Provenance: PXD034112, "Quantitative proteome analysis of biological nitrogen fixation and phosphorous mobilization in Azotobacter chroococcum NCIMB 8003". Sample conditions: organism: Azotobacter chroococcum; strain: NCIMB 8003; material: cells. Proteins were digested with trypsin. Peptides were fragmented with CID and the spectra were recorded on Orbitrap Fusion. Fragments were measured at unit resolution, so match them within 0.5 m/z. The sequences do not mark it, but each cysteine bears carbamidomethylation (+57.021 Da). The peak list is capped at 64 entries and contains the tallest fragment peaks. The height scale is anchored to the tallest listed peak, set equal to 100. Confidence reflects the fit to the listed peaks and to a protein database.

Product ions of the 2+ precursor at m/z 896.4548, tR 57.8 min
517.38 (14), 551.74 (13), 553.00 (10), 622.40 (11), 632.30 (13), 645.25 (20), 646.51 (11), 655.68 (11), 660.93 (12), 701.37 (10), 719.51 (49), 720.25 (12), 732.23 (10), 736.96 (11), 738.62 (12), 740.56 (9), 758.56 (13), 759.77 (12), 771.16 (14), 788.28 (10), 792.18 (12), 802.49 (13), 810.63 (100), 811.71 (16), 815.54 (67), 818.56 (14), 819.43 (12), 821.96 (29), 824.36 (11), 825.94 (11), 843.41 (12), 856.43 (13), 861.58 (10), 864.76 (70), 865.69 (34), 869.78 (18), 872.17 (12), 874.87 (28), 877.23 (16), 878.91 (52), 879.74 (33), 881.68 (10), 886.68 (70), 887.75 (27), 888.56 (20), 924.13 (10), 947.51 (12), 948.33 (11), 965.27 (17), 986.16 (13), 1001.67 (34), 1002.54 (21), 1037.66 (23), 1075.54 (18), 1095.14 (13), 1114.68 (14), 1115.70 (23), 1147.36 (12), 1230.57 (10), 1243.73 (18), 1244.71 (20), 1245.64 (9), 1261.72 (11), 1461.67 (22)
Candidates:
* GDFNDEIDAGIKAGIEK (uncertain, 50%)
* GDFNDEIDAGLKAGIEK (uncertain, 50%)
The I/L forms fit the peaks equally well.
Annotation for the first candidate: y15^2+ (810.63), y9 (886.68), y8 (815.54), y10 (1001.67), y10 iso1 (1002.54), y6 (645.25), y12 (1243.73), y11 (1114.68), y5 (517.38), y7 (758.56), b11 (1147.36), y12^2+ (622.40), y14^2+ (736.96), y7-18 (740.56)